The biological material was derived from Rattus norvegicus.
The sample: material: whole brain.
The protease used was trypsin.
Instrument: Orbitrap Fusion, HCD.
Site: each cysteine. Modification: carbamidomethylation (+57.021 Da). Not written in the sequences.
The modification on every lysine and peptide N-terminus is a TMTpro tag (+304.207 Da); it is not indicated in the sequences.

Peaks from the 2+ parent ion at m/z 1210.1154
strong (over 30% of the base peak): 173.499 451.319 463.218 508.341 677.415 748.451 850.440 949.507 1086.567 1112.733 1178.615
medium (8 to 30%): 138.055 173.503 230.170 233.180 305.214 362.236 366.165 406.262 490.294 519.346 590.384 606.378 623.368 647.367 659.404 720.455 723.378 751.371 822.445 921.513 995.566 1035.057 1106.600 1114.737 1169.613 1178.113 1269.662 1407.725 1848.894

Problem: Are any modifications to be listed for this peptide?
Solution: Yes, modified as follows: oxidation on M11.

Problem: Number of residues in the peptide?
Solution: Length: 16 residues.

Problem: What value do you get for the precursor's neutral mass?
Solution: (m/z − 1.00728) × 2 = 2418.216 Da.

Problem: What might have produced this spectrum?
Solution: GQTCVVHYTGM(+15.99)LEDGK [confident, 99%]

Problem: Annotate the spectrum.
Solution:
* 508.341 = y2
* 451.319 = y1
* 850.440 = b5
* 949.507 = b6
* 1086.567 = b7
* 751.371 = b4
* 1106.600 = y8-CH4SO
* 305.214 = intact tag
* 490.294 = b2
* 1269.662 = y9-CH4SO
* 623.368 = y3
* 1178.113 = prec-CH4SO²⁺
* 723.378 = a4
* 822.445 = a5
* 362.236 = b1
* 921.513 = a6

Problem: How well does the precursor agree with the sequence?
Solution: Theory gives m/z 1210.1157; the error is then -0.3 ppm.

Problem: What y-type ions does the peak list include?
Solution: y1, y2 and y3.